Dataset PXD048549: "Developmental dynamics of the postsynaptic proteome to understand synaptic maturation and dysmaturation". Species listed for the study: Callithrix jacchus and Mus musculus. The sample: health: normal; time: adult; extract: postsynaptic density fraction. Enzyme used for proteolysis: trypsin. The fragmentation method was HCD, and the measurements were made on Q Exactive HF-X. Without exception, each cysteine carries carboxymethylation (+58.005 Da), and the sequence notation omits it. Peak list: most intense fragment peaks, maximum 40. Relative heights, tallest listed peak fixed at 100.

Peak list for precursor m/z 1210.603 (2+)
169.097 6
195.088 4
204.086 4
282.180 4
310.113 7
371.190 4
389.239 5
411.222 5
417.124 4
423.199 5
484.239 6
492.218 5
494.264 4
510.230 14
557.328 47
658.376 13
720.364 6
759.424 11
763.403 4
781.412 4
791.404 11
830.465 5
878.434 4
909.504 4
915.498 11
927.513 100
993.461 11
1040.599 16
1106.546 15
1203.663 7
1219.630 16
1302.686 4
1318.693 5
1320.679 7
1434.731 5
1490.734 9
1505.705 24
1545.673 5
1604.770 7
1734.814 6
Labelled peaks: 1505.705 -> y13, 915.498 -> b9, 1604.770 -> y14
Likeliest peptide: ASALACLKVPEANSSWMDTVIR
P(correct): 60%
Close rivals: none
Neutral mass: 2419.191 Da
Another precursor seems to contribute: GHDLSPLASDILTNTSGSMDEGDDYLPATTPALEK (3+, m/z 1211.24): 195.088 -> b2, 310.113 -> b3, 389.239 -> y3, 423.199 -> b4, 510.230 -> b5, 557.328 -> y5, 658.376 -> y6, 720.364 -> b7, 759.424 -> y7, 791.404 -> b8, 830.465 -> y8, 878.434 -> b9, 927.513 -> y9, 993.461 -> b10, 1040.599 -> y10, 1106.546 -> b11, 1203.663 -> y11, 1219.630 -> b12, 1318.693 -> y12, 1320.679 -> b13, 1434.731 -> b14, 1490.734 -> y14, 1734.814 -> y16